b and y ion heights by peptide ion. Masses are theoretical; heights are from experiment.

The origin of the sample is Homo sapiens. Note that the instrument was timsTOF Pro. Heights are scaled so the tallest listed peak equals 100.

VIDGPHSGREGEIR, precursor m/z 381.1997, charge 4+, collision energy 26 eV
288.203 66 y(2)
452.236 69 y(8)++
474.267 41 y(4)
520.765 71 y(9)++
569.292 50 y(10)++
597.802 15 y(11)++
603.310 46 y(5)
655.316 100 y(12)++
816.432 51 y(7)

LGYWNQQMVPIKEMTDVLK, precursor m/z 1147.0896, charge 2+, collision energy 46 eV
260.197 31 y(2)
359.265 79 y(3)
474.292 70 y(4)
520.255 100 b(4)
575.340 89 y(5)
706.380 49 y(6)
835.423 46 y(7)
890.416 60 b(7)
963.518 46 y(8)
1021.456 30 b(8)
1120.524 53 b(9)
1173.655 76 y(10)

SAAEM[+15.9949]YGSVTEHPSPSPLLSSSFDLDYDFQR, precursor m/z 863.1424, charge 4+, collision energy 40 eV
230.114 40 b(3)
303.178 54 y(2)
359.156 53 b(4)
450.246 49 y(3)
506.192 19 b(5)
565.273 47 y(4)
609.775 64 y(9)++
653.291 16 y(10)++
669.255 42 b(6)
728.336 64 y(5)
824.351 17 b(16)++
843.363 60 y(6)
912.377 34 b(9)
929.420 66 b(18)++
945.449 23 y(16)++
956.447 6 y(7)
1071.474 73 y(8)
1142.467 29 b(11)
1218.543 36 y(9)
1247.558 100 b(24)++
1279.526 38 b(12)
1479.639 42 y(12)

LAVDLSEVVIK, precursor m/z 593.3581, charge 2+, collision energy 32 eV
260.197 63 y(2)
359.265 67 y(3)
399.224 81 b(4)
458.334 44 y(4)
512.308 39 b(5)
587.376 68 y(5)
599.340 29 b(6)
674.408 100 y(6)
787.492 40 y(7)
827.451 67 b(8)
902.519 92 y(8)
1001.588 42 y(9)
1072.625 48 y(10)